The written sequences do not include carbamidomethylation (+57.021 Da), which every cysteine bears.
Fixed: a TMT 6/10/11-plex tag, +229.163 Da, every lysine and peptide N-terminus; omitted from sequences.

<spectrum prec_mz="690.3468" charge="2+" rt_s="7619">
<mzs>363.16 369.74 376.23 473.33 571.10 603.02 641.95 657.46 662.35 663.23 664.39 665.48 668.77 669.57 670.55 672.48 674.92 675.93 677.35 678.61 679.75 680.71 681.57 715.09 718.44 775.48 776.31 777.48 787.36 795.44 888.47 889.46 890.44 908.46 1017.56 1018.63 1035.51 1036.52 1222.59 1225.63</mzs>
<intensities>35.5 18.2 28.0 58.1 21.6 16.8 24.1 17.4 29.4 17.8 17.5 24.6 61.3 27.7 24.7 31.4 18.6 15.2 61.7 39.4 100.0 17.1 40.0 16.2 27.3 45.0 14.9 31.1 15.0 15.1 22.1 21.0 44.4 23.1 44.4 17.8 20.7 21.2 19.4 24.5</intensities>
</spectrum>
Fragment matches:
363.16	y3
718.44	y6
1035.51	y9
662.35	b4
775.48	b5
888.47	b6
1017.56	b7
681.57	precursor-H2O++
776.31	b5 M+1
1018.63	b7 M+1
Rank 1: DMGELIEGMR [0.99]
Modified residues: only the fixed ones
Elemental formula: C54[13C]4H99N14[15N]O19S2
Calculated monoisotopic mass: 1378.6788 Da
Mass error: +0.2 ppm
Bonds covered: 5 of 9
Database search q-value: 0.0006
Residues whose order the peaks leave open: M2-E4, G8-R10

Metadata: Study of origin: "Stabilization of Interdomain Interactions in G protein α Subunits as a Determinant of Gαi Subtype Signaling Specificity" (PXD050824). The analysed material came from Homo sapiens. Enzymatic digestion was performed using trypsin. Which instrument and fragmentation? Orbitrap Fusion and CID. Expect fragment mass errors of up to 0.5 m/z.